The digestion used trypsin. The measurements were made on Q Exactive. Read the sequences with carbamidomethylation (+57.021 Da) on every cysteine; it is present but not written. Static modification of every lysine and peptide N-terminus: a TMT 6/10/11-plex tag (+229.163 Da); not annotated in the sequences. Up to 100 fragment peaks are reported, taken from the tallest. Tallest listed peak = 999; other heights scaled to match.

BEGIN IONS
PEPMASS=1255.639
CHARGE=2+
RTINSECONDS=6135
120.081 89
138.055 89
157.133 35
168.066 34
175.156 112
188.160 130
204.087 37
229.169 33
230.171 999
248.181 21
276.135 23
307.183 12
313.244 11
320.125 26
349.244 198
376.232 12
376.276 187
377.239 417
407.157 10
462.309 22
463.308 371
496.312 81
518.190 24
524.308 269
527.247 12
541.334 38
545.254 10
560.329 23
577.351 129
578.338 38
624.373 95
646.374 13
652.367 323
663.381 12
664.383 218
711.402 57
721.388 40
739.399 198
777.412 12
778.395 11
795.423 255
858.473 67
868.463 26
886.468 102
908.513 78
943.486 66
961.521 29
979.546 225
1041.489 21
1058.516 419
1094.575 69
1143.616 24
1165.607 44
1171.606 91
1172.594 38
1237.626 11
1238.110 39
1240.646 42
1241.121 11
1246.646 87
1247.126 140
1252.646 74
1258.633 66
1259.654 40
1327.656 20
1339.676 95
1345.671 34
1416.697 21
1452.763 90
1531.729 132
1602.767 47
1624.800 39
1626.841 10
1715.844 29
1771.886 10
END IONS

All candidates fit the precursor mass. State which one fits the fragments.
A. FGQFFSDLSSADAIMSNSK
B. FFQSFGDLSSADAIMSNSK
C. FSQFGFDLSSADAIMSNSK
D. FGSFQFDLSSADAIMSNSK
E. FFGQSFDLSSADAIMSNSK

B (FFQSFGDLSSADAIMSNSK).

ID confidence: 99%
What each peak is:
120.081 → imm. F
230.171 → intact tag
276.135 → internal-FQ
320.125 → internal-FGD
349.244 → a1
376.276 → y1
377.239 → b1
407.157 → internal-SFGD
463.308 → y2
496.312 → a2
524.308 → b2
560.329 → y3-NH3
577.351 → y3
624.373 → a3
646.374 → y4-H2O
652.367 → b3
664.383 → y4
711.402 → a4
721.388 → b4-H2O
739.399 → b4
777.412 → y5-H2O
778.395 → y5-NH3
795.423 → y5
858.473 → a5
868.463 → b5-H2O
886.468 → b5
908.513 → y6
943.486 → b6
979.546 → y7
1041.489 → b7-NH3
1058.516 → b7
1094.575 → y8
1165.607 → y9
1171.606 → b8
1247.126 → precursor-NH3(2+)
1252.646 → y10
1258.633 → b9
1327.656 → b10-H2O
1339.676 → y11
1345.671 → b10
1416.697 → b11
1452.763 → y12
1531.729 → b12
1602.767 → b13
1624.800 → y14
1715.844 → b14
1771.886 → y15